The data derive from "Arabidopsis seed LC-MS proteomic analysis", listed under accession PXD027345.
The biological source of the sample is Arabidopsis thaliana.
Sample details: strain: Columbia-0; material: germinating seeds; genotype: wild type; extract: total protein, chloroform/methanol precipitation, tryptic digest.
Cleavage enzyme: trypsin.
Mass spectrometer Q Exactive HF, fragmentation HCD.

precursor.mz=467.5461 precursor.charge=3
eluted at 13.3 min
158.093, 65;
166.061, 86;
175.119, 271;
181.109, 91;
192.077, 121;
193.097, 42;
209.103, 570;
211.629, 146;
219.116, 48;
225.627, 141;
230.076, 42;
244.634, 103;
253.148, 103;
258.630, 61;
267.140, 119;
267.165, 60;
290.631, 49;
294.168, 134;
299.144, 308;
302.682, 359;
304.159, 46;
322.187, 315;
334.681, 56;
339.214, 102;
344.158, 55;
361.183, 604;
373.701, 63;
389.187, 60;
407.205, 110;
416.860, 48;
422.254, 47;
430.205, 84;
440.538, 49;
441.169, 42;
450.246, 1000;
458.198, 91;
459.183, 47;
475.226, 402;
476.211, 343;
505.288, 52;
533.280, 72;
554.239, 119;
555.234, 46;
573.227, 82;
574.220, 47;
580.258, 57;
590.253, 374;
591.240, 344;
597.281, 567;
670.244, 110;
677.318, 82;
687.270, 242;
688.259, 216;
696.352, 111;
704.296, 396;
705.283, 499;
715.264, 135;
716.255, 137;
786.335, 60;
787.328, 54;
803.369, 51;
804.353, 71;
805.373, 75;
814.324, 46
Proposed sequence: AHIQM(ox)VNDN(deam)GER, 80%; or AHIQM(ox)VN(deam)DNGER, 10%
These differ only in where the modification sits.
From protein: 12S seed storage protein CRB (CRB, P15456); Protein's organism: Arabidopsis thaliana
Identified fragments for the first candidate:
ion	m/z
y(1)-NH3	158.093
y(1)	175.119
a(2)	181.109
b(2)	209.103
b(4)++	225.627
internal-ND	230.076
b(5)-NH3++	290.631
b(5)++	299.144
y(2)	304.159
b(3)	322.187
y(3)-NH3	344.158
y(3)	361.183
internal-IQM(ox)	389.187
a(4)	422.254
b(4)	450.246
y(4)-H2O	458.198
y(4)-NH3	459.183
y(4)	476.211
b(5)-CH4SO	533.280
y(5)-H2O	573.227
b(5)-NH3	580.258
y(5)	591.240
b(5)	597.281
y(6)-H2O	687.270
y(6)-NH3	688.259
b(6)	696.352
y(6)	705.283
y(7)-H2O	786.335
y(7)-NH3	787.328
y(7)	804.353